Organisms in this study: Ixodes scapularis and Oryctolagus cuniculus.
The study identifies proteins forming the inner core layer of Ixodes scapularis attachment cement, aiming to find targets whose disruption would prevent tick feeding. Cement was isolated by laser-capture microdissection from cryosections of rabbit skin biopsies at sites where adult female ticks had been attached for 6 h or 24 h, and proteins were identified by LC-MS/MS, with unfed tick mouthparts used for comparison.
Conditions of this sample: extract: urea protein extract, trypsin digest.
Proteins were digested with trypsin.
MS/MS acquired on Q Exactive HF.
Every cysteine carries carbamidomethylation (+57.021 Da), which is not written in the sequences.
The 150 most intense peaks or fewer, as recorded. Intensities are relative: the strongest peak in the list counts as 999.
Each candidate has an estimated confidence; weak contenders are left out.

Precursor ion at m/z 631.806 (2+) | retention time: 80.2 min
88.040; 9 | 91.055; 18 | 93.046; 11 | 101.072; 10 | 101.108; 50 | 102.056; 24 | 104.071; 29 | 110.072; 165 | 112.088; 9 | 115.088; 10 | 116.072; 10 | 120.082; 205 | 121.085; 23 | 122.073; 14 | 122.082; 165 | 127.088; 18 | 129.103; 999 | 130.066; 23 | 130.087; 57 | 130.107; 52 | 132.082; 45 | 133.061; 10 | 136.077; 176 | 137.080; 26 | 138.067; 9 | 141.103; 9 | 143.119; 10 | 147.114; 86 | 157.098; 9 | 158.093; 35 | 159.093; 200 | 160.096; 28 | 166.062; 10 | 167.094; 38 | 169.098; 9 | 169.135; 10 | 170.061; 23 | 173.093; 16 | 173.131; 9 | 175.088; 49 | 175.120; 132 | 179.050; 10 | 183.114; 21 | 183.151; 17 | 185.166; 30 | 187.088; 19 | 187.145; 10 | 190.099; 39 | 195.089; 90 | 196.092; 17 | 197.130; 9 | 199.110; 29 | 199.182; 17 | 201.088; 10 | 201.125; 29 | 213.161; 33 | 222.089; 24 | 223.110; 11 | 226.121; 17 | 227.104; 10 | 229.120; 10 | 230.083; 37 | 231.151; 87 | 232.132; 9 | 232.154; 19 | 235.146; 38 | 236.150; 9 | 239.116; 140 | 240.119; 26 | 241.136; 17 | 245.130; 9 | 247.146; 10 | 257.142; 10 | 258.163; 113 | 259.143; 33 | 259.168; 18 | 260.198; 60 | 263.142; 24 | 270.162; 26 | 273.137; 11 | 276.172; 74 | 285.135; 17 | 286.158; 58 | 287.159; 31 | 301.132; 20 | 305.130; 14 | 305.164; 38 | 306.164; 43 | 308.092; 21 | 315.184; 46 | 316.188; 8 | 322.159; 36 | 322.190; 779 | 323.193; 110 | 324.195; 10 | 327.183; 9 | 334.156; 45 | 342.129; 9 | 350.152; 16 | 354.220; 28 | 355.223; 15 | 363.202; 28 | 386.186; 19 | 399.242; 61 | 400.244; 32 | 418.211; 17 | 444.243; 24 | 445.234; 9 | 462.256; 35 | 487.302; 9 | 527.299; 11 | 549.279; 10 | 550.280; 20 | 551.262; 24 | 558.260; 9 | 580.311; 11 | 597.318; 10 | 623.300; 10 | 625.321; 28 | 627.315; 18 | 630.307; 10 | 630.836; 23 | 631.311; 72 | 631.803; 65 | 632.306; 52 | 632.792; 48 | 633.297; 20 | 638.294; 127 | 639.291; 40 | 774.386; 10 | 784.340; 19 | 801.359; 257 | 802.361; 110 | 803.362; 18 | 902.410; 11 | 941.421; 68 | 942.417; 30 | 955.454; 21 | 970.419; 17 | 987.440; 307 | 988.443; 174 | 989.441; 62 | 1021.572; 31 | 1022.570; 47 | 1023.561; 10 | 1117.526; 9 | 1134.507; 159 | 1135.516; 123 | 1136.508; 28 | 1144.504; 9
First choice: KFWYSNDFR (near certain, 99%)
Modified residues: none; Chemical formula: C61H79N15O15; Matched intensity: 50%; Backbone bonds with an ion: 7 of 8; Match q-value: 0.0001; Neutral mass: 1261.597 Da
Peak annotations: 175.12 y1+, 322.19 y2+, 551.26 y4+, 638.29 y5+, 801.36 y6+, 987.44 y7+, 1134.51 y8+, 276.17 b2+, 462.26 b3+, 625.32 b4+, 941.42 b7+, 158.09 y1-NH3+, 305.16 y2-NH3+, 970.42 y7-NH3+, 258.16 b2-H2O+, 259.14 b2-NH3+, 444.24 b3-H2O+, 101.11 a1+, 631.80 p++, 306.16 int FW-CO, 322.16 int WY-CO, 334.16 int FW, 350.15 int WY, 88.04 imm D, 112.09 imm R-NH3, 120.08 imm F, 136.08 imm Y, 159.09 imm W, 121.09 imm F isotope, 137.08 imm Y isotope, 160.10 imm W isotope, 259.17 b2-H2O+ isotope, 323.19 y2+ isotope, 324.20 y2+ 2nd isotope, 632.31 p++ isotope, 802.36 y6+ isotope, 803.36 y6+ 2nd isotope, 942.42 b7+ isotope, 988.44 y7+ isotope, 989.44 y7+ 2nd isotope, 1135.52 y8+ isotope